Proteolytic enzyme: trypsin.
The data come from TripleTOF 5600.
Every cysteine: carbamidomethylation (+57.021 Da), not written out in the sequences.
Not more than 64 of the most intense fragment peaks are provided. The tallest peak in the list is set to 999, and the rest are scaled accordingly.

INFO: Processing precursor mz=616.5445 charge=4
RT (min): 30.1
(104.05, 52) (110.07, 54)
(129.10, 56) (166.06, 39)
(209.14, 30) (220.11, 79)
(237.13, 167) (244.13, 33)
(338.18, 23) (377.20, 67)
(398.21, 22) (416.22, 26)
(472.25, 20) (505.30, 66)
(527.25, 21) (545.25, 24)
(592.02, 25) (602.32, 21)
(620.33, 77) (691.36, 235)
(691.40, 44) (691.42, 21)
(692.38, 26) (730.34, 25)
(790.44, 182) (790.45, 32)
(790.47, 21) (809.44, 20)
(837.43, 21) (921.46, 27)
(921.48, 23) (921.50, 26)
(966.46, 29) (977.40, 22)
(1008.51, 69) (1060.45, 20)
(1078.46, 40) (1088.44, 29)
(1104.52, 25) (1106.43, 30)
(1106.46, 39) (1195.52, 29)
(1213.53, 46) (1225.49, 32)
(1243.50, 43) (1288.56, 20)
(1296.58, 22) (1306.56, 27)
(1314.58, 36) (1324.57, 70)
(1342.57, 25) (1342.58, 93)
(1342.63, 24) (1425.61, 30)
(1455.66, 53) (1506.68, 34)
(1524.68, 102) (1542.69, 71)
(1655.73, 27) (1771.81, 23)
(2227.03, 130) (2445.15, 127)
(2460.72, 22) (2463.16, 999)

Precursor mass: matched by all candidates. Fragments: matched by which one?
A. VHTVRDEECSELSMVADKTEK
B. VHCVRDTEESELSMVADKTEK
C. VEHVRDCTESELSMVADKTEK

Selected: A, VHTVRDEECSELSMVADKTEK. b and y ions that find a matching peak: 16 for A, 13 for B and 11 for C.

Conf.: confident
Fragment annotation: y3 377.20, y4 505.30, y5 620.33, y6 691.36, y7 790.44, y8 921.48, y9 1008.51, y19 2227.03, b2 237.13, b3 338.18, b7 837.43, b8 966.46, b10 1213.53, b11 1342.57, b12 1455.66, b13 1542.69, y5-H2O 602.32, b10-H2O 1195.52, b11-H2O 1324.57, b13-H2O 1524.68, b14-H2O 1655.73, a2 209.14, a11 1314.58, parent 2463.16, internal TVRD 472.25, Imm-M 104.05